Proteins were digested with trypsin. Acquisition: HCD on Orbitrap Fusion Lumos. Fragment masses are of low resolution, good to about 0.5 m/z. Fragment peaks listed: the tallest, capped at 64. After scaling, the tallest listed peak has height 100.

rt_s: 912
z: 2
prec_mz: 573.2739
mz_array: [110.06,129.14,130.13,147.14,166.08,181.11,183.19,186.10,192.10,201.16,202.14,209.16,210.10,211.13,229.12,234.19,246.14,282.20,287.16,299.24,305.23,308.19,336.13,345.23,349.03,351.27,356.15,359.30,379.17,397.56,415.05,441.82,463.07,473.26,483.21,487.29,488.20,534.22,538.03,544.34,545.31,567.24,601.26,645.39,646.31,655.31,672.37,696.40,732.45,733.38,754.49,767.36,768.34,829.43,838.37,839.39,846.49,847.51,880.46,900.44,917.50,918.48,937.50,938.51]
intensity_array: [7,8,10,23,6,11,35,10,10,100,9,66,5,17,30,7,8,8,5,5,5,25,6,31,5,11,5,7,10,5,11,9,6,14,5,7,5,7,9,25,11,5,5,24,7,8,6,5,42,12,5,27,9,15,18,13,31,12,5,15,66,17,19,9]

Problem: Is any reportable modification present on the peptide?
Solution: No modification to report.

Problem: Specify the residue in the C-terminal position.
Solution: Lysine (K)

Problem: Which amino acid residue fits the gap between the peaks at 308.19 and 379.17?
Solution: Gap 70.98: alanine (A), residue mass 71.04.

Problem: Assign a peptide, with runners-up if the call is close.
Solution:
1. AHVAPCFDASK, probability 99%

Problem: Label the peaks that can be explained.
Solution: b2 = 209.16 | y7 = 767.36 | b3 = 308.19 | y1 = 147.14 | y9 = 937.50 | y8 = 838.37 | y8 isotope = 839.39 | a4 = 351.27 | a2 = 181.11 | b4 = 379.17 | y1-NH3 = 130.13 | b2-NH3 = 192.10 | y10^2+ = 538.03 | y7 isotope = 768.34 | y9 isotope = 938.51 | y1-H2O = 129.14 | immonium H = 110.06 | y2 = 234.19 | y3 = 305.23 | y5 = 567.24 | y3-H2O = 287.16